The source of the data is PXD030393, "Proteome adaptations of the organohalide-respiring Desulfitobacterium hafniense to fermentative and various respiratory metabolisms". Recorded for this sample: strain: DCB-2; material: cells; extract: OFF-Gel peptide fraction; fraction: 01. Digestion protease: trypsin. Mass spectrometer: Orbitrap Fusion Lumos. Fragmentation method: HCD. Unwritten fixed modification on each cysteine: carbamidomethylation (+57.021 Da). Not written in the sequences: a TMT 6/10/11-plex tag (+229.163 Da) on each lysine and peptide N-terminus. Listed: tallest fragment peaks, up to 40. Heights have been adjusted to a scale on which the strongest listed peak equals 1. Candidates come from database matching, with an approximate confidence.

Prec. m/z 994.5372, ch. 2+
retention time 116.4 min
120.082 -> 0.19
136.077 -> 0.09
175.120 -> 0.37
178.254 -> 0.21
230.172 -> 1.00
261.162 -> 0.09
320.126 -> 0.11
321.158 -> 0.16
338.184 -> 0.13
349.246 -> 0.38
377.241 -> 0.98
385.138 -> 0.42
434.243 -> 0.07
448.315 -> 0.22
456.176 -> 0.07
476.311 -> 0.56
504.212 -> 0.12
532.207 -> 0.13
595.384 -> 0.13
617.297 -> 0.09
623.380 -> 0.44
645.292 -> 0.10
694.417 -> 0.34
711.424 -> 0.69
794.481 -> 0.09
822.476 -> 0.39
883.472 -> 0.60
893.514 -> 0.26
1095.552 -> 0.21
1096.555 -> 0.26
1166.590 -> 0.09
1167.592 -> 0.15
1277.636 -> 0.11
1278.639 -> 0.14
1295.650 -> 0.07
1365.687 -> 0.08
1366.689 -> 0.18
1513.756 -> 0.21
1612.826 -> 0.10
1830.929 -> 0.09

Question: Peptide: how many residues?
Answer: 15 residues long.

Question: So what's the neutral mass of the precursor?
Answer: (m/z − 1.00728) × 2 = 1987.060 Da.

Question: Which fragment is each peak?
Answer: 175.12 is y1 +R, 338.18 is y2 +Y, 711.42 is y5 +FII, 883.47 is y7 +GD, 1095.55 is y9 +PD, 1166.59 is y10 +A, 1365.69 is y12 +AQ, 377.24 is b1 +F, 476.31 is b2 +V, 623.38 is b3 +F, 694.42 is b4 +A, 822.48 is b5 +Q, 893.51 is b6 +A, 1277.64 is b10, 321.16 is y2-NH3, 434.24 is y3-NH3, 349.25 is a1, 448.32 is a2, 595.38 is a3, 794.48 is a5, 261.16 is internal FI, 320.13 is internal GDF, 385.14 is internal PDGD, 532.21 is internal PDGDF, 645.29 is internal PDGDFI, 120.08 is Imm-F, 136.08 is Imm-Y, 230.17 is tag ion, 1096.56 is y9 13C, 1278.64 is b10 13C

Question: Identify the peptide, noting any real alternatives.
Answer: FVFAQAPDGDFIIYR (prob. 0.99)

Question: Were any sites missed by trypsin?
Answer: None present.